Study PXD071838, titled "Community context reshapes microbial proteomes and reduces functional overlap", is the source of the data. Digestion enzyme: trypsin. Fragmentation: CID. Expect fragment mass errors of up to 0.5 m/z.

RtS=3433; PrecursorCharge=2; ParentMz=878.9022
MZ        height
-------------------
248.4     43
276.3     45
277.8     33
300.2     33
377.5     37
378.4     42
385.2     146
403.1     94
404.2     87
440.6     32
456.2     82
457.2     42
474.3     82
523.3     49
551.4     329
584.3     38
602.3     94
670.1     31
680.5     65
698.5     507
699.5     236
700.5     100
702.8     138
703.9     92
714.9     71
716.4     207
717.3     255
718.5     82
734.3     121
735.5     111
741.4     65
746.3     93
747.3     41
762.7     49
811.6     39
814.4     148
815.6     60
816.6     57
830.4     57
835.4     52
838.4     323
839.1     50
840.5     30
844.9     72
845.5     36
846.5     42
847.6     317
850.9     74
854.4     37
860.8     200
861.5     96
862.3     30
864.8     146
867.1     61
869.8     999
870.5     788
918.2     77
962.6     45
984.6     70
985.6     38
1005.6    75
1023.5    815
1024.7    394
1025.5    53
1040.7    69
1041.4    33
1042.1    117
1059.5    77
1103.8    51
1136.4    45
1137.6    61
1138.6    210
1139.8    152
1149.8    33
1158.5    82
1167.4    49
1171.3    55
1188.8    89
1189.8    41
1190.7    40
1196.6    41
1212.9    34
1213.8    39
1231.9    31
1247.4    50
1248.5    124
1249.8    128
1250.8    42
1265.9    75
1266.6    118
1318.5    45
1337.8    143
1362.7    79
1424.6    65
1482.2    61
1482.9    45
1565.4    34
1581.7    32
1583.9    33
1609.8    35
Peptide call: QM[+15.9949]GSAQN[+0.9840]PDIFFQTR
Match confidence: fair
Lower-ranked matches: QM[+15.9949]GSAQ[+0.9840]NPDIFFQTR, speculative
Ions assigned, taking the likeliest candidate:
- b4-NH3, 403.1
- y3, 404.2
- b5-NH3, 474.3
- y4, 551.4
- b6-NH3, 602.3
- y5-H2O, 680.5
- y5, 698.5
- y5 M+1, 699.5
- b7-H2O, 716.4
- b7-NH3, 717.3
- b7-NH3 M+1, 718.5
- b7, 734.3
- y13^2, 741.4
- y6, 811.6
- precursor-H2O^2, 869.8
- y8-H2O, 1005.6
- y8, 1023.5
- b10-H2O, 1041.4
- b10, 1059.5
- y9, 1138.6
- y9 M+1, 1139.8
- y10, 1266.6
- y11, 1337.8